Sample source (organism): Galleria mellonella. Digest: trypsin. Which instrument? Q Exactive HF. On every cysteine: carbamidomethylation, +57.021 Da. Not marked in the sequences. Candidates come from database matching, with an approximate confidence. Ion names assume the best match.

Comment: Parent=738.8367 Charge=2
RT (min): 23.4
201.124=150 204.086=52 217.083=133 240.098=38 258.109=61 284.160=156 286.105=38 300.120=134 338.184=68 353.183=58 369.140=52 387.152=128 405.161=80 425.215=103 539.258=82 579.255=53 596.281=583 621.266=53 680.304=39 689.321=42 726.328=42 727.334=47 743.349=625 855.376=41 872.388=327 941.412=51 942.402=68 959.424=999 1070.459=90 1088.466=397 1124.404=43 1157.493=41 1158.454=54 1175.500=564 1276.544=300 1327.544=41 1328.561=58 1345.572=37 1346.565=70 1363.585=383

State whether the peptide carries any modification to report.
No, none to report.

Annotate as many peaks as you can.
| m/z | ion |
|---|---|
| 201.124 | b2 |
| 217.083 | SE internal |
| 284.160 | b3-H2O |
| 338.184 | y2 |
| 405.161 | STSE internal |
| 425.215 | y3 |
| 539.258 | y4 |
| 579.255 | y5-NH3 |
| 596.281 | y5 |
| 726.328 | y6-NH3 |
| 743.349 | y6 |
| 872.388 | y7 |
| 941.412 | y8-H2O |
| 942.402 | y8-NH3 |
| 959.424 | y8 |
| 1070.459 | y9-H2O |
| 1088.466 | y9 |
| 1157.493 | y10-H2O |
| 1175.500 | y10 |
| 1276.544 | y11 |
| 1345.572 | y12-H2O |
| 1363.585 | y12 |

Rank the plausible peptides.
- ISTSESEFGNSYR	very strong